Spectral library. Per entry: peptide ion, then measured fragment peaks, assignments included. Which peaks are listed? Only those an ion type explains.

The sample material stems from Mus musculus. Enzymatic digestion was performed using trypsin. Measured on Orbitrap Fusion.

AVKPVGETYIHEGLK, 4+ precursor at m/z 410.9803
136.076	40	imm Y
143.118	100	a(2)
147.113	19	y(1)
159.077	9	int GE-CO
169.133	59	int PV-CO
171.112	17	b(2)
187.071	16	int GE
197.130	23	int PV
254.149	10	int PVG
292.164	17	y(5)^2
317.218	25	y(3)
383.194	12	int PVGE
430.238	15	y(7)^2
437.212	15	int IHEG
446.262	31	y(4)
480.762	20	y(8)^2
573.794	25	y(10)^2
583.319	68	y(5)
696.404	56	y(6)
859.468	29	y(7)
960.511	13	y(8)
1146.582	32	y(10)
Assignment confidence: 99%